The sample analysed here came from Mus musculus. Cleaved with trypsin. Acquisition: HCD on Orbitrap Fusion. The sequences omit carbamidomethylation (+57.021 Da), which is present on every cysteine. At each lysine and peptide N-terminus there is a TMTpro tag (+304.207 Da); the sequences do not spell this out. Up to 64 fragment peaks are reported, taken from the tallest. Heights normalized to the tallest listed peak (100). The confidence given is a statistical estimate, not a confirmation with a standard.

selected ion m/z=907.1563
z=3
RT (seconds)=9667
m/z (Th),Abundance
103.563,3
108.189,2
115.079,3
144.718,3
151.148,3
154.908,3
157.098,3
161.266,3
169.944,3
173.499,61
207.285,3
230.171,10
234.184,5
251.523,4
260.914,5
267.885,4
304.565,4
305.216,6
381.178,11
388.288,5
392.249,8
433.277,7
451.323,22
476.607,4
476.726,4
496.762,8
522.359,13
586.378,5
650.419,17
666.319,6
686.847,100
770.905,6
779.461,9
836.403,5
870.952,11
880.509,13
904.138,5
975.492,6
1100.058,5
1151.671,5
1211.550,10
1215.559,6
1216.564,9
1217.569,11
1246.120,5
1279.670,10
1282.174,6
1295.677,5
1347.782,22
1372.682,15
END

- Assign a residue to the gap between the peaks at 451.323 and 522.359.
  gap=71.036; residue=alanine (A); residue mass=71.037

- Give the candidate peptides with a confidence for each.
  * SWEERPPADPVATVTEGAAK: confident

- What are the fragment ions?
  b9^2+ 686.847
y1 451.323
y11 1347.782
y4 650.419
b9 1372.682
y6 880.509
y2 522.359
b13^2+ 870.952
int PPAD 381.178
y5 779.461
b1 392.249
b5^2+ 496.762
cleaved tag 305.216
b5-NH3 975.492
y9 1151.671

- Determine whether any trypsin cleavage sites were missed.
  No missed cleavages.

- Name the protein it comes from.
  tRNA (guanine(26)-N(2))-dimethyltransferase (Trmt1, Q3TX08), residues 45 to 64.

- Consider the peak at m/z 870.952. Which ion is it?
  m/z 870.952, ion b13^2+, the first 13 residues (SWEERPPADPVAT), charge 2+.